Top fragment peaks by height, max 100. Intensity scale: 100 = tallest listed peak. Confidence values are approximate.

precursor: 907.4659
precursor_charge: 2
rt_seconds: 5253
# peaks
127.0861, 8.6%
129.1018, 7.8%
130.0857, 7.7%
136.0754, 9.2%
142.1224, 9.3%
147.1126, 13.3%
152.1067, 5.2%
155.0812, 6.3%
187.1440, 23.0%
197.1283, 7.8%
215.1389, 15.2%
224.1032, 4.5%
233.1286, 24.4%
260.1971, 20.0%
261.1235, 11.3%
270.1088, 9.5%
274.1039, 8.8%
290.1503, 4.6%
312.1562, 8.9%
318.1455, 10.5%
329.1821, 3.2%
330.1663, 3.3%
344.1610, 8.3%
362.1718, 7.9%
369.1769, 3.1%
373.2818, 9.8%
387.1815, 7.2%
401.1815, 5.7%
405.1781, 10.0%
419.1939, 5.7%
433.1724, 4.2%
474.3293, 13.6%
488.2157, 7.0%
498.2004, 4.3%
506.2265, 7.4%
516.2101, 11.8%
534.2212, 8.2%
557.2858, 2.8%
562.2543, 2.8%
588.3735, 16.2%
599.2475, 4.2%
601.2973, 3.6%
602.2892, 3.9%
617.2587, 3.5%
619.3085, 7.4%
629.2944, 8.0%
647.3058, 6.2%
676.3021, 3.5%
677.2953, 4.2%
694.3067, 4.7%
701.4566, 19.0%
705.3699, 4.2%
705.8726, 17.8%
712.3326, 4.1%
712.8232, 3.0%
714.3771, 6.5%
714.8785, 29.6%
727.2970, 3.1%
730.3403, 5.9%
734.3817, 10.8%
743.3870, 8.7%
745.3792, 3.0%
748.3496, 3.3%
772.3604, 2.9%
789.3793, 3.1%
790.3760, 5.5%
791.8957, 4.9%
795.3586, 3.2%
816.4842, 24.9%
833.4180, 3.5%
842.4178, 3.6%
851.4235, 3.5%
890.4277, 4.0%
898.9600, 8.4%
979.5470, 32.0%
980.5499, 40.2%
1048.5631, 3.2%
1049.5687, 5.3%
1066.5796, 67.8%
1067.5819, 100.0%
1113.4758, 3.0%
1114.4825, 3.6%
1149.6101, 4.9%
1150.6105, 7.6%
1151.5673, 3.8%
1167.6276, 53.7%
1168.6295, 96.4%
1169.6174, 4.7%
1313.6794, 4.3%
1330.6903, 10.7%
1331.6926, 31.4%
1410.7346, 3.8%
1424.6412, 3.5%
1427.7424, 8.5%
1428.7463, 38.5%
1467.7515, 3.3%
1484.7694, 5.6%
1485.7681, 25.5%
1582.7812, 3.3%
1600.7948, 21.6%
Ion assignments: y9 (1066.5796); y10 (1167.6276); y8 (979.5470); y7 (816.4842); int(PY-CO) (233.1286); a2 (187.1440); y2 (260.1971); y6 (701.4566); y5 (588.3735); b2 (215.1389); y4 (474.3293); y1 (147.1126); int(PY) (261.1235); y11 (1330.6903); int(GPY) (318.1455); y3 (373.2818); int(DGP) (270.1088); imm. Y (136.0754); b3-H2O (312.1562); int(TDG) (274.1039); int(GP-CO) (127.0861); y12 (1427.7424); precursor-NH3^2+ (898.9600); int(PYT-H2O) (344.1610); b6-H2O (629.2944); int(PYT) (362.1718); b2-H2O (197.1283); y1-H2O (129.1018); y1-NH3 (130.0857); y10-NH3 (1150.6105); a6 (619.3085); int(YDLN) (506.2265); y12^2+ (714.3771); int(GP) (155.0812); b6 (647.3058); b7-H2O (730.3403); int(GPYT) (419.1939); y13 (1484.7694); y10-H2O (1149.6101); int(DGPY) (433.1724); y12-H2O^2+ (705.3699); b10 13C (1114.4825); y15-NH3^2+ (842.4178); b7 (748.3496); b3 (330.1663); y13-NH3 (1467.7515); int(LNT) (329.1821); y9-H2O (1048.5631); int(PYTSYD) (727.2970); b4-H2O (369.1769); b10 (1113.4758)
Sequences that fit:
1) LTDGPYTSYDLNTLLK, probability 99%
Elemental formula: C82H128N18O28
Mass error: +1.5 ppm
Matched intensity: 49%
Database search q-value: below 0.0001
Taxon: Pisum sativum
Observed mass: 1812.917 Da
Residues the ladder does not order: L1-T2

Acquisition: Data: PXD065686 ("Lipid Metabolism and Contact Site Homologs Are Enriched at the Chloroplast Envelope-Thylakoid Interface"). The sample analysed here came from Lathyrus oleraceus. The proteins underwent trypsin digestion. MS used: Orbitrap Eclipse.